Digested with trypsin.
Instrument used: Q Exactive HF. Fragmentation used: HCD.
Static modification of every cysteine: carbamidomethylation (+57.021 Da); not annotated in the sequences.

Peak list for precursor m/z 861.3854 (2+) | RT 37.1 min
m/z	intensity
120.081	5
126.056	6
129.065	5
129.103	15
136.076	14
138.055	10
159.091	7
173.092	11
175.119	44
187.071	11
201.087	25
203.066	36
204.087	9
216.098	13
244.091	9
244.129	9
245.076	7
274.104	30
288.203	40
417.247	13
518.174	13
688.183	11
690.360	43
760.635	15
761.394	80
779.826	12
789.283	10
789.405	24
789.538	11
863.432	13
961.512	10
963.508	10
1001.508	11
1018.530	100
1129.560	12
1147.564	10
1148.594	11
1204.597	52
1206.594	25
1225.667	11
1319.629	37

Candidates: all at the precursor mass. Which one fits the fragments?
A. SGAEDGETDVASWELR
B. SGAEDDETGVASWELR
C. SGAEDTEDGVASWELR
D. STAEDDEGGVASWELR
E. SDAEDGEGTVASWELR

Choice E, SDAEDGEGTVASWELR. Matching b and y ions: 6 for A, 8 for B, 6 for C, 5 for D and 13 for E.

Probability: 99%
Peak labels: 1018.530 (y9); 761.394 (y6); 1204.597 (y11); 175.119 (y1); 690.360 (y5); 288.203 (y2); 1319.629 (y12); 203.066 (b2); 274.104 (b3); 201.087 (int. AE); 417.247 (y3); 518.174 (b5); 1129.560 (y10-H2O); 1001.508 (y9-NH3); 187.071 (int. DA); 173.092 (int. AE-CO); 961.512 (y8); 1147.564 (y10); 244.091 (int. GEG); 245.076 (int. ED); 159.091 (imm W)